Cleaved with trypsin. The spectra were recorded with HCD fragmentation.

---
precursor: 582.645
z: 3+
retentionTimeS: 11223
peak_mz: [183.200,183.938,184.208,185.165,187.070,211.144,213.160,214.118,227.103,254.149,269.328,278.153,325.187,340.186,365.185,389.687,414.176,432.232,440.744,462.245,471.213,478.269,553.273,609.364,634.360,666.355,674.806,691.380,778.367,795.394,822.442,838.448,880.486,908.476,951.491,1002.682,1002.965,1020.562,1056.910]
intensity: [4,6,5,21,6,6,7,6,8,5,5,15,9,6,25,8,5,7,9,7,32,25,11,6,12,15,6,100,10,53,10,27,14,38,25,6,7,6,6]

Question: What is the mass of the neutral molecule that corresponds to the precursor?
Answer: By the relation M = (m/z − 1.00728) × 3, M is 1744.913 Da.

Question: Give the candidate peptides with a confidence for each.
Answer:
* WFHPLNLFGGVLSMK - confident, 99%

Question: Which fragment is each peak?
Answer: y7 (691.380), b6 (795.394), b7 (908.476), b3 (471.213), y8 (838.448), y3 (365.185), y4 (478.269), int. VL-CO (185.165), y2 (278.153), a7 (880.486), y6 (634.360), b6-NH3 (778.367), int. PLN (325.187), b6-NH3^2 (389.687), b3-H2O^2 (227.103), int. VL (213.160), int. HPLN (462.245), int. GGV (214.118), int. PL (211.144)